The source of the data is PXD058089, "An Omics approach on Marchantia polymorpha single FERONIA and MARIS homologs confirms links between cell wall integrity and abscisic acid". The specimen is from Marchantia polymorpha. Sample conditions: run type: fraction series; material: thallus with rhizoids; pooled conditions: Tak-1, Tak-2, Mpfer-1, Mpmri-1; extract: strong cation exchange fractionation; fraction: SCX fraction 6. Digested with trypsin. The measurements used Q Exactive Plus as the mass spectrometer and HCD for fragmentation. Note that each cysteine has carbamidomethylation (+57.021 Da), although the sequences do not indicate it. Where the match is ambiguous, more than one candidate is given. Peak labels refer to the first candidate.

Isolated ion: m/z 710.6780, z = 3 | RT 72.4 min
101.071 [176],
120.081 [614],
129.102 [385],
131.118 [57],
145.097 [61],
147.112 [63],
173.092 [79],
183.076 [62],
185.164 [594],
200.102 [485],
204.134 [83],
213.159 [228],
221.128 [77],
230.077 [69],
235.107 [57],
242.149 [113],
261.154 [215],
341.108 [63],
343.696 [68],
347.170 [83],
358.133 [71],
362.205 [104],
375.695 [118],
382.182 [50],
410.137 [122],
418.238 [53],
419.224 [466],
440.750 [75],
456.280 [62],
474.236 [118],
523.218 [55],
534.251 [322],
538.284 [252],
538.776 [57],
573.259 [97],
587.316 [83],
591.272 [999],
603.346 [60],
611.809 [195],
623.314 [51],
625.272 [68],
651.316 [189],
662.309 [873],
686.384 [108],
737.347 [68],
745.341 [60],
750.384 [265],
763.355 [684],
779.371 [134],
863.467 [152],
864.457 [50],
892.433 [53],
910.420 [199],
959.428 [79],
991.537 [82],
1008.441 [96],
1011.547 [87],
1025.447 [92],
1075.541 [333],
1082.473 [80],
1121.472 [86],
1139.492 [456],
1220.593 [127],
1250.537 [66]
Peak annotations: 147.112 = y1 +K, 204.134 = y2 +G, 261.154 = y3 +G, 362.205 = y4 +T, 419.224 = y5 +G, 534.251 = y6 +N[Deamidated], 591.272 = y7 +G, 662.309 = y8 +A, 763.355 = y9 +T, 382.182 = y9(2+), 910.420 = y10 +F, 1025.447 = y11 +D, 1082.473 = y12 +G, 1139.492 = y13 +G, 959.428 = y19(2+), 213.159 = b2 +VI, 456.280 = b4 +KD, 603.346 = b5 +F, 750.384 = b6 +M[Oxidation], 375.695 = b6(2+), 863.467 = b7 +I, 1220.593 = b11, 129.102 = y1-18, 173.092 = y4-17(2+), 573.259 = y7-18, 745.341 = y9-18, 1121.472 = y13-18, 625.272 = y14-18(2+), 686.384 = b6-64, 185.164 = a2, 230.077 = int. GGD, 242.149 = int. IQ, 358.133 = int. QGGD, 410.137 = int. DFM[Oxidation], 523.218 = int. DFM[Oxidation]I, 101.071 = imm. Q, 120.081 = imm. F
Proposed peptide: VIKDFM[Oxidation]IQGGDFTAGN[Deamidated]GTGGK
Estimated probability: 99%
Mass error: +1.1 ppm | Cleavages seen: 18 of 20 | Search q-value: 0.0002 | Neutral mass: 2129.012 Da | Residues the ladder does not order: V1-I2, K3-D4